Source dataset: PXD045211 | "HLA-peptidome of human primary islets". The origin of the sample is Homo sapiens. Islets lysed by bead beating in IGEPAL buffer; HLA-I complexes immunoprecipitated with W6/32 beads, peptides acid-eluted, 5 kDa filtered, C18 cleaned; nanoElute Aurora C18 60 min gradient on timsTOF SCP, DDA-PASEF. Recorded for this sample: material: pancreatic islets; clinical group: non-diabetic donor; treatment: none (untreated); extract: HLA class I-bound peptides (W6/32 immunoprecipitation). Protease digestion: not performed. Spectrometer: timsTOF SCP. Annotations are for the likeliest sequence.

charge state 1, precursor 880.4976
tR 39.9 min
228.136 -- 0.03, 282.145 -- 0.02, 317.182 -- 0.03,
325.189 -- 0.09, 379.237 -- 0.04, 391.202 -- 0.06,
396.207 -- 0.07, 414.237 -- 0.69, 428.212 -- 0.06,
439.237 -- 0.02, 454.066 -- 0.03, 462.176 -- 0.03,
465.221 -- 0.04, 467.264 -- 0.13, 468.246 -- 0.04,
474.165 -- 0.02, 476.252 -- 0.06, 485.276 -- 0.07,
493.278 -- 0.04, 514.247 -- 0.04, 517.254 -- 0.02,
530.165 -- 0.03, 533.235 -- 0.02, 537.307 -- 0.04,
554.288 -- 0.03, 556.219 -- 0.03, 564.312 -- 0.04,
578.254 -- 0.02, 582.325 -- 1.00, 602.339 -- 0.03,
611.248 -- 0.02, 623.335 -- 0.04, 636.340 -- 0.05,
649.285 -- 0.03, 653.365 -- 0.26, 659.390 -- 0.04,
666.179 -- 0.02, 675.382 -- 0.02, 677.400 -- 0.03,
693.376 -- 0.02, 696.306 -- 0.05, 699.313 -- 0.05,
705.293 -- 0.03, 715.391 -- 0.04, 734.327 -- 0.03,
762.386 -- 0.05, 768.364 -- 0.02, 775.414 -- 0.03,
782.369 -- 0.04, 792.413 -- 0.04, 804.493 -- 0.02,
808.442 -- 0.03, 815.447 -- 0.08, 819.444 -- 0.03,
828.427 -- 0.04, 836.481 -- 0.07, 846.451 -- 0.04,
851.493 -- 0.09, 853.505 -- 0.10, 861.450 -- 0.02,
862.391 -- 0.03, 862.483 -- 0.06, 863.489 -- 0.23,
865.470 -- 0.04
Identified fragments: y3 +LNA 317.182, y4 +P 414.237, y5 +A 485.276, y6 +P 582.325, y7 +A 653.365, b2 +NL 228.136, b5 +APA 467.264, b6 +P 564.312, b7 +L 677.400, y5-NH3 468.246, y7-NH3 636.340, b7-H2O 659.390, precursor-H2O 862.483, int(PLN) 325.189, int(PAPL) 379.237, int(PAPLN) 493.278
Suggested sequence: NLAPAPLNA (prob. 99%)
Chemical formula: C39H65N11O12 | Precursor error: +10.1 ppm | Cleavages seen: 6 of 8 | Species: Homo sapiens | Measured neutral mass: 879.490 Da | Order not fixed by the main ion series: N1-L2, N8-A9